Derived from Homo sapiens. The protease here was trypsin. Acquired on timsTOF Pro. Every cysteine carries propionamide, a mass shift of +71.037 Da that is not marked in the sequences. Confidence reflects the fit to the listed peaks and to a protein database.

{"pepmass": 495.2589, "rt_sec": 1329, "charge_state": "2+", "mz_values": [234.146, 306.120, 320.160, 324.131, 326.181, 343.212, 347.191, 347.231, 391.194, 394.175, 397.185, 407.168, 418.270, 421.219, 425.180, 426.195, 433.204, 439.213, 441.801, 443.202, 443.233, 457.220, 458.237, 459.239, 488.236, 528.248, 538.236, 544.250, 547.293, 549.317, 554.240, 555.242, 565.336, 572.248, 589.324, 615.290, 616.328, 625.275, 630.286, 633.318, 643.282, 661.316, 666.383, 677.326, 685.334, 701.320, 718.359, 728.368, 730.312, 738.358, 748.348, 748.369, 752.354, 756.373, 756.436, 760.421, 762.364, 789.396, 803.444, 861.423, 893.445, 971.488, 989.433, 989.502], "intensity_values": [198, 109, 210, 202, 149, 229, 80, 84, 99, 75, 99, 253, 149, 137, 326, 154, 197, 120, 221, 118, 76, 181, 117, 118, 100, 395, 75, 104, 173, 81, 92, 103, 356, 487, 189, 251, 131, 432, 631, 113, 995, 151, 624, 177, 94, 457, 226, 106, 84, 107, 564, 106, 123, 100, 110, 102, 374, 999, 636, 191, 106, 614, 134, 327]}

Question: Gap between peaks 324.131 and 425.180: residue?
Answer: The distance between the peaks is 101.049, which fits the residue mass of threonine (T), 101.048.

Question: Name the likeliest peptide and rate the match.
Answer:
1) DAHTFALSK (prob. 0.99)

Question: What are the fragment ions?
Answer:
234.146: y2
306.120: b3-H2O
320.160: int TFA
324.131: b3
347.231: y3
397.185: a4
407.168: b4-H2O
418.270: y4
425.180: b4
457.220: int AHTF
544.250: a5
554.240: b5-H2O
565.336: y5
572.248: b5
615.290: a6
625.275: b6-H2O
643.282: b6
666.383: y6
738.358: b7-H2O
756.373: b7
803.444: y7
989.502: prec